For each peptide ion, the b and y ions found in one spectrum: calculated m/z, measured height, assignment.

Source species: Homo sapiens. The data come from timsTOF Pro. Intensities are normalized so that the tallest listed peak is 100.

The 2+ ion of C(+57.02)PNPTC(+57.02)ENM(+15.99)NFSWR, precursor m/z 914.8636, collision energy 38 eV
```text
258.091 [40] b2
361.198 [19] y2
372.134 [100] b3
448.230 [61] y3
469.186 [30] b4
570.234 [28] b5
595.299 [50] y4
709.342 [18] y5
730.265 [6] b6
856.377 [23] y6
859.307 [32] b7
970.420 [16] y7
973.350 [6] b8
1099.463 [12] y8
1120.386 [26] b9
1234.429 [6] b10
1259.493 [36] y9
1360.541 [6] y10
1457.594 [13] y11
```

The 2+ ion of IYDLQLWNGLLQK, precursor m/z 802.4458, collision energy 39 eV
```text
275.171 [9] y2
277.155 [23] b2
388.255 [38] y3
392.182 [100] b3
501.340 [12] y4
505.266 [17] b4
558.361 [34] y5
633.324 [32] b5
672.404 [48] y6
746.408 [23] b6
858.483 [48] y7
932.488 [7] b7
971.567 [45] y8
1046.531 [15] b8
1099.626 [33] y9
1103.552 [9] b9
1212.710 [4] y10
1216.636 [18] b10
1327.737 [32] y11
1329.720 [4] b11
1490.800 [11] y12
```

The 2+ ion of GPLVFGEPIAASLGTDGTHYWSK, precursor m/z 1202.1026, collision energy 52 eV
```text
234.145 [29] y2
268.166 [54] b3
367.234 [100] b4
420.224 [22] y3
514.302 [65] b5
571.324 [45] b6
583.287 [68] y4
700.366 [97] b7
720.346 [58] y5
797.419 [15] b8
821.394 [58] y6
878.416 [64] y7
910.503 [29] b9
981.540 [60] b10
993.442 [27] y8
1052.578 [13] b11
1151.512 [38] y10
1264.596 [50] y11
1309.715 [11] b14
1351.628 [11] y12
1422.665 [42] y13
1493.702 [26] y14
1703.839 [70] y16
```

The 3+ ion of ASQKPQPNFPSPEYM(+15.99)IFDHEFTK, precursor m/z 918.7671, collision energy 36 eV
```text
248.160 [49] y2
395.229 [48] y3
415.230 [25] b4
462.217 [84] y7^2
499.756 [46] b9^2
512.283 [83] b5
518.759 [60] y8^2
524.271 [48] y4
591.799 [44] b11^2
640.325 [13] b12^2
640.341 [100] b6
661.330 [47] y5
673.808 [43] y10^2
737.394 [41] b7
776.357 [60] y6
786.856 [76] y12^2
830.372 [12] y13^2
851.437 [94] b8
859.896 [48] b15^2
878.898 [31] y14^2
916.438 [55] b16^2
923.426 [56] y7
952.432 [66] y15^2
998.505 [49] b9
1036.510 [32] y8
1057.980 [92] y17^2
1116.015 [99] b19^2
1170.536 [49] y19^2
1180.536 [58] b20^2
1182.590 [42] b11
1183.545 [11] y9
1254.070 [26] b21^2
1572.704 [28] y12
```

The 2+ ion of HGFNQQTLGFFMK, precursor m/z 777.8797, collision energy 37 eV
```text
278.153 [67] y2
342.156 [56] b3
425.222 [69] y3
456.199 [72] b4
572.290 [33] y4
584.258 [62] b5
629.312 [94] y5
712.316 [100] b6
813.364 [70] b7
843.443 [84] y7
926.448 [79] b8
971.502 [36] y8
983.469 [75] b9
1099.560 [36] y9
1130.538 [88] b10
1277.606 [63] b11
1360.672 [32] y11
1408.647 [25] b12
```

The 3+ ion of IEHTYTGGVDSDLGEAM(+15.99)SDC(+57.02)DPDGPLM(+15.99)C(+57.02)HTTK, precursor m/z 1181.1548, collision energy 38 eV
```text
380.193 [55] b3
636.789 [100] y11^2
644.304 [47] b5
802.373 [58] b7
859.394 [10] b8
1060.491 [35] y9
1241.486 [10] b23^2
1275.549 [40] b12
1342.035 [39] y24^2
1449.580 [52] y27^2
1531.112 [31] y28^2
```

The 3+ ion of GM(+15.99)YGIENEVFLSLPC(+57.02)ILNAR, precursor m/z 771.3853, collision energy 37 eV
```text
368.127 [20] b3
373.703 [14] y6^2
422.229 [52] y7^2
425.149 [9] b4
473.283 [28] y4
538.233 [17] b5
586.367 [15] y5
667.276 [25] b6
746.398 [19] y6
781.319 [13] b7
843.451 [100] y7
910.361 [28] b8
956.535 [11] y8
1009.430 [16] b9
1043.567 [15] y9
1054.546 [13] y18^2
1156.498 [4] b10
1156.651 [9] y10
1303.719 [3] y11
1356.614 [13] b12
```

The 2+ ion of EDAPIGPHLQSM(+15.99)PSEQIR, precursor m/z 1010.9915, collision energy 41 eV
```text
416.262 [100] y3
545.304 [43] y4
729.389 [89] y6
817.384 [65] b8
876.424 [91] y7
930.468 [31] b9
963.456 [58] y8
1058.526 [51] b10
1292.594 [15] b12
1438.711 [16] y12
```

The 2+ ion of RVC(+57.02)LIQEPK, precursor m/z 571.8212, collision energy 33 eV
```text
244.166 [100] y2
256.177 [21] b2
373.208 [19] y3
416.207 [23] b3
501.267 [16] y4
529.292 [60] b4
614.351 [25] y5
642.376 [39] b5
727.435 [9] y6
770.434 [79] b6
887.466 [3] y7
899.477 [83] b7
```

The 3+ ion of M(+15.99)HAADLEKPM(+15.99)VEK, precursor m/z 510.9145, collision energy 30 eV
```text
285.102 [39] b2
310.160 [33] y5^2
328.147 [34] b6^2
356.139 [40] b3
374.207 [28] y6^2
375.224 [18] y3
427.176 [35] b4
456.716 [31] b8^2
522.259 [26] y4
542.203 [41] b5
619.312 [100] y5
623.821 [31] y11^2
655.287 [38] b6
692.350 [46] y12^2
747.407 [43] y6
784.329 [46] b7
876.450 [7] y7
912.424 [57] b8
```